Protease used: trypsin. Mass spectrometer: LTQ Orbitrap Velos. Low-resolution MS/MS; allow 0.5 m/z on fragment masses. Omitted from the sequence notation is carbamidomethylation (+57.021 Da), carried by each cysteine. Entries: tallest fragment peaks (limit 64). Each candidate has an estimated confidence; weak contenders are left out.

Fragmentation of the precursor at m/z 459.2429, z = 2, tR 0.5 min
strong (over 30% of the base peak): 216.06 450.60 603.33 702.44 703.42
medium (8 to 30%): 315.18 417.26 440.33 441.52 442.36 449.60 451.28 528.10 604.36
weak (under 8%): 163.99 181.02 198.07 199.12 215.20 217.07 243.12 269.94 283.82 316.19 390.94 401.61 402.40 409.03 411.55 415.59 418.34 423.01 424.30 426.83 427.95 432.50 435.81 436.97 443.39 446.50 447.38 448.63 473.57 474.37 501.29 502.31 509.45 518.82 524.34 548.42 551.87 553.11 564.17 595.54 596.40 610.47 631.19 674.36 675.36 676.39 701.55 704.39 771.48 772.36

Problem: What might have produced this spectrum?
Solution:
1. SQVWGNVK, 99%

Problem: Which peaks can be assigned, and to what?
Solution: 417.26 is y4; 603.33 is y5 +W; 702.44 is y6 +V; 216.06 is b2 +SQ; 315.18 is b3 +V; 501.29 is b4 +W; 771.48 is b7 +GNV; 198.07 is b2-H2O; 199.12 is b2-NH3; 450.60 is precursor-H2O²⁺; 418.34 is y4 isotope; 502.31 is b4 isotope; 604.36 is y5 isotope; 703.42 is y6 isotope

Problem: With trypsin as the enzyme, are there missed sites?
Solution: It has none.

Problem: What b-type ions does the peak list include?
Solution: b2, b3, b4 and b7.

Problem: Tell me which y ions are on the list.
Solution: y4, y5 and y6.

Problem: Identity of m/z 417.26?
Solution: m/z 417.26 is labelled y4, which refers to the last 4 residues (GNVK), charge 1+.